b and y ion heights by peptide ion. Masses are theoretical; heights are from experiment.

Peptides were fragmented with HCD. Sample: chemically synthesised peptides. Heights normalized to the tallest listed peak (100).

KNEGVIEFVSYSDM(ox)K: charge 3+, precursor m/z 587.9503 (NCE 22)
294.148	5	y2+
321.184	2	b6++
330.139	4	y5++
373.655	13	y6++
385.706	10	b7++
409.175	6	y3+
423.189	10	y7++
459.240	21	b8++
496.207	21	y4+
496.723	9	y8++
508.774	14	b9++
528.278	16	b5+
552.290	8	b10++
561.245	2	y9++
617.787	2	y10++
641.362	14	b6+
659.271	27	y5+
746.303	100	y6+
770.404	41	b7+
808.369	1	b14++
845.371	21	y7+
917.473	47	b8+
992.439	9	y8+
1016.541	10	b9+
1103.573	2	b10+
1121.482	2	y9+

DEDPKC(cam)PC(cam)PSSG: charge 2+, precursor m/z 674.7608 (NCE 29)
163.071	14	y2+
245.077	48	b2+
250.103	5	y3+
347.156	100	y4+
360.104	40	b3+
421.671	2	b7++
457.157	3	b4+
495.213	39	y9++
501.686	13	b8++
507.187	5	y5+
550.213	3	b9++
552.726	12	y10++
593.729	7	b10++
604.240	17	y6+
637.245	3	b11++
745.282	21	b6+
764.270	8	y7+
842.335	3	b7+
892.365	5	y8+
989.418	44	y9+
1002.366	54	b8+
1104.445	10	y10+
1186.450	4	b10+

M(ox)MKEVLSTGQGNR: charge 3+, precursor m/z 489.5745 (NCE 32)
175.119	10	y1+
237.625	1	y4++
279.083	13	b2+
289.162	3	y2+
316.659	7	y6++
318.148	5	b5++
346.183	43	y3+
374.690	2	b6++
407.178	2	b3+
474.242	29	y4+
531.263	100	y5+
536.221	15	b4+
632.311	47	y6+
635.289	26	b5+
719.343	76	y7+
748.373	8	b6+
832.427	8	y8+
835.405	2	b7+
931.496	2	y9+

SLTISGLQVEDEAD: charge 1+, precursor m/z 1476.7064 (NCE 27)
302.171	8	b3+
415.255	6	b4+
502.287	9	b5+
559.309	15	b6+
578.194	11	y5+
672.393	39	b7+
677.262	16	y6+
800.451	65	b8+
805.321	67	y7+
899.520	100	b9+
918.405	15	y8+
975.427	22	y9+
1028.562	40	b10+
1062.459	64	y10+
1143.589	35	b11+
1175.543	15	y11+
1272.632	56	b12+
1276.590	15	y12+
1343.669	42	b13+

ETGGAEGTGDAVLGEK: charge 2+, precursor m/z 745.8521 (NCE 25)
147.113	7	y1+
231.098	9	b2+
276.155	3	y2+
288.119	3	b3+
333.177	35	y3+
345.140	4	b4+
416.178	18	b5+
446.261	31	y4+
538.267	3	y11++
545.220	13	b6+
545.329	8	y5+
573.786	4	y12++
602.242	3	b7+
602.296	2	y13++
616.366	10	y6+
630.807	15	y14++
681.331	7	y15++
703.289	4	b8+
731.393	8	y7+
788.415	46	y8+
875.338	1	b10+
889.463	24	y9+
946.484	100	y10+
1045.443	4	b12+
1075.527	51	y11+
1146.564	12	y12+
1158.527	2	b13+
1203.585	8	y13+
1260.607	17	y14+

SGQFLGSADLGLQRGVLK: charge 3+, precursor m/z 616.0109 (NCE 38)
145.061	53	b2+
147.113	41	y1+
260.197	30	y2+
273.119	68	b3+
359.265	2	y3+
407.269	2	y7++
416.287	8	y4+
420.188	21	b4+
435.780	7	y8++
492.322	33	y9++
533.272	3	b5+
549.835	12	y10++
572.388	10	y5+
585.354	11	y11++
628.870	16	y12++
657.380	76	y13++
700.446	22	y6+
713.922	30	y14++
787.457	14	y15++
813.531	18	y7+
870.552	100	y8+
983.636	46	y9+
1098.663	35	y10+
1169.700	16	y11+
1256.732	7	y12+
1313.754	28	y13+
1426.838	3	y14+

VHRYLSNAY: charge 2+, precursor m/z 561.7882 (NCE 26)
182.081	17	y1+
237.135	11	b2+
253.118	12	y2+
335.195	2	b5++
367.161	2	y3+
378.711	3	b6++
393.236	4	b3+
435.733	46	b7++
454.193	3	y4+
471.251	100	b8++
512.254	18	y8++
556.299	2	b4+
669.383	9	b5+
756.415	3	b6+
870.458	9	b7+
886.442	8	y7+
941.495	9	b8+

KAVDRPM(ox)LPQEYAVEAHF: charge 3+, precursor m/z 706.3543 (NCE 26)
166.086	17	y1+
200.139	11	b2+
303.145	44	y2+
374.182	17	y3+
414.235	8	b4+
464.258	19	b8++
503.225	8	y4+
576.813	25	b10++
595.777	42	y10++
602.293	14	y5+
641.335	25	b11++
673.330	22	y6+
722.866	11	b12++
758.385	28	b13++
807.919	17	b14++
836.394	17	y7+
852.414	8	y14++
872.440	39	b15++
907.959	33	b16++
909.928	19	y15++
959.462	50	y16++
965.436	14	y8+
994.980	100	y17++

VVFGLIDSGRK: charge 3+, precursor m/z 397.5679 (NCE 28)
147.113	3	y1+
199.144	54	b2+
224.137	12	y4++
281.651	4	y5++
338.193	28	y6++
360.235	8	y3+
394.735	31	y7++
423.246	63	y8++
447.267	43	y4+
496.780	100	y9++
546.314	15	y10++
562.294	83	y5+
675.378	50	y6+
788.462	9	y7+
845.484	24	y8+
992.552	2	y9+

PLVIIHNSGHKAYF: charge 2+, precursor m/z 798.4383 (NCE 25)
166.086	3	y1+
211.144	24	b2+
310.213	35	b3+
329.150	5	y2+
423.297	32	b4+
528.282	12	y4+
534.801	5	b10++
536.381	14	b5+
598.849	59	b11++
634.367	76	b12++
643.836	5	y11++
673.440	12	b6+
693.370	22	y12++
715.899	100	b13++
809.394	6	y7+
923.437	13	y8+
1060.496	32	y9+
1068.595	9	b10+
1173.580	18	y10+
1286.664	14	y11+

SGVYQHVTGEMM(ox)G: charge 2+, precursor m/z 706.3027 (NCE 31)
145.061	4	b2+
223.075	100	y2+
244.129	26	b3+
354.115	43	y3+
407.193	14	b4+
529.749	23	b10++
535.251	5	b5+
540.179	5	y5+
595.269	8	b11++
641.227	8	y6+
672.310	32	b6+
771.378	42	b7+
872.426	22	b8+
877.354	6	y8+
929.448	11	b9+
1058.490	98	b10+
1168.476	8	y10+
1189.531	43	b11+

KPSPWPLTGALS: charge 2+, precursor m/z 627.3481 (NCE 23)
106.050	5	y1+
219.134	47	y2+
226.155	7	b2+
290.171	3	y3+
313.187	3	b3+
347.193	6	y4+
410.240	1	b4+
448.240	6	y5+
482.766	8	b9++
518.285	95	b10++
561.324	15	y6+
574.827	100	b11++
596.319	22	b5+
658.377	18	y7+
806.456	10	b7+
907.504	13	b8+
941.509	1	y9+
964.525	6	b9+
1028.541	3	y10+
1035.562	92	b10+
1148.646	5	b11+

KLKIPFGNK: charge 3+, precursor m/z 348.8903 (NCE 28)
147.113	17	y1+
242.186	41	b2+
261.156	13	y2+
281.653	79	y5++
290.713	5	b5++
318.177	63	y3+
370.281	16	b3+
402.242	5	y7++
449.779	1	b8++
458.784	10	y8++
465.246	83	y4+
483.365	8	b4+
562.298	100	y5+
580.418	2	b5+
675.382	22	y6+
803.477	2	y7+